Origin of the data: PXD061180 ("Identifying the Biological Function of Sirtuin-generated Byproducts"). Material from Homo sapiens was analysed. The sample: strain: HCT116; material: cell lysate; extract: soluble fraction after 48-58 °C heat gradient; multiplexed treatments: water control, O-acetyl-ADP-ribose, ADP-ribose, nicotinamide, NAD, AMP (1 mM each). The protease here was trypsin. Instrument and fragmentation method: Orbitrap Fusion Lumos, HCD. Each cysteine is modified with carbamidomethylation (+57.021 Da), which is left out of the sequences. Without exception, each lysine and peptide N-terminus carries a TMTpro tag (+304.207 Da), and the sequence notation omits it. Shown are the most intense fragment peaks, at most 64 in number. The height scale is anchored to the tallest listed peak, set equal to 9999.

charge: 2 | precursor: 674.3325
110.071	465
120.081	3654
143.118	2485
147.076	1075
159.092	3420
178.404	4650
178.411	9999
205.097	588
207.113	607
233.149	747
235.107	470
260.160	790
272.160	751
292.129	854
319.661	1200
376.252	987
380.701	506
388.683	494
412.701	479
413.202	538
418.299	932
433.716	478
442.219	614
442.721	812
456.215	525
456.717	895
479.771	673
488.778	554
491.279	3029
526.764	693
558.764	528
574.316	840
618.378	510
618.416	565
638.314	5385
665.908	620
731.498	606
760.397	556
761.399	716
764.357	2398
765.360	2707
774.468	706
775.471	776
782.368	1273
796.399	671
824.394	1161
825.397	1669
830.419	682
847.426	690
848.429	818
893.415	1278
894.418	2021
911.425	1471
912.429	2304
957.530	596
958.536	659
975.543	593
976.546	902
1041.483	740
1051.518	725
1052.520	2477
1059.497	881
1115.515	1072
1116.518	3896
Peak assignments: 120.08 is imm. F | 159.09 is imm. W | 233.15 is y2 | 272.16 is y3-H2O | 292.13 is int(SFG) | 376.25 is b1 | 491.28 is b2 | 574.32 is b3-CH4SO | 638.31 is b3 | 760.40 is b4-CH4SO | 796.40 is a4 | 824.39 is b4 | 847.43 is b5-CH4SO | 893.42 is b5-H2O | 911.43 is b5 | 1051.52 is b7-CH4SO | 1115.52 is b7
ID: ADM(ox)WSFGIT
Match confidence: confident, 99%
PTMs: oxidation on M3 | Formula: C55[13C]7H91N11[15N]2O18S | Monoisotopic mass: 1346.6501 Da | Mass error: +0.2 ppm | Cleavages seen: 6 of 8 | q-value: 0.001 | Protein match: STE20/SPS1-related proline-alanine-rich protein kinase (STK39, Q9UEW8) | Protein positions: 254-262 | Organism: Homo sapiens | Measured neutral mass: 1346.650 Da | Residues whose order the peaks leave open: F6-G7, I8-T9